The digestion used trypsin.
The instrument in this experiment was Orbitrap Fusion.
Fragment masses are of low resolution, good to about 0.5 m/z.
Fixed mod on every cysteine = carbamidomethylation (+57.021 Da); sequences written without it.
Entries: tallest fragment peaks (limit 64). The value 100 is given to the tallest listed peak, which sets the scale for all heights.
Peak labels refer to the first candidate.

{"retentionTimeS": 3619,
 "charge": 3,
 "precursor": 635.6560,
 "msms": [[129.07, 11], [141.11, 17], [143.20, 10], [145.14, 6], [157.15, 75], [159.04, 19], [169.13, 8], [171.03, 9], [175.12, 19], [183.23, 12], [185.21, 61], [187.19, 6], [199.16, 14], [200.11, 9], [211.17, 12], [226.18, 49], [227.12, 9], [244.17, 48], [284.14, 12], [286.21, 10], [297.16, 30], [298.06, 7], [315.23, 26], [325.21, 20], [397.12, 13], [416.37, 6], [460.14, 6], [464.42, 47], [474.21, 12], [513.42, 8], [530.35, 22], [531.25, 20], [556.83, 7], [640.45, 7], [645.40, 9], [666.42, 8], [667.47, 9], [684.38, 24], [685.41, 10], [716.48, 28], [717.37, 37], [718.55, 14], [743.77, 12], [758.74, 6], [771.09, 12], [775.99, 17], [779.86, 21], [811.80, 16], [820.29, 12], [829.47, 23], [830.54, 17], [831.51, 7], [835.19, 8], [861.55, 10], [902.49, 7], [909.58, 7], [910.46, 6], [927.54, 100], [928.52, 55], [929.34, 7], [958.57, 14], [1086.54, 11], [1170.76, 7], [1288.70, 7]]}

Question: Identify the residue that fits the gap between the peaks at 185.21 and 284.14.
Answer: The observed gap, 98.93, agrees with the residue mass of valine (V), 99.07.

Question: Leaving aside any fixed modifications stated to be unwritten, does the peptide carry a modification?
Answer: Yes. Modification entry: oxidation on M6.

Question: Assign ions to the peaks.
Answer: 157.15 is a2 or y1-H2O, 185.21 is b2, 716.48 is y5, 829.47 is y6, 530.35 is y4, 175.12 is y1, 159.04 is W immonium, 775.99 is y12++, 811.80 is y13++, 958.57 is y7, 284.14 is b3, 474.21 is b9++, 1086.54 is y8, 286.21 is y2-NH3, 513.42 is y4-NH3, 1288.70 is y10, 416.37 is y3

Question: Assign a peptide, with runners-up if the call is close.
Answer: ALVADM[Oxidation]SDQEIWNLKR - 99%

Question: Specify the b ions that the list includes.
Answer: b2, b3 and b9.

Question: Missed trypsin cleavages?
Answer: 1 missed, following K15.

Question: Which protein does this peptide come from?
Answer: Pyruvate dehydrogenase E1 component (aceE, A0R0B0), residues 376 to 391.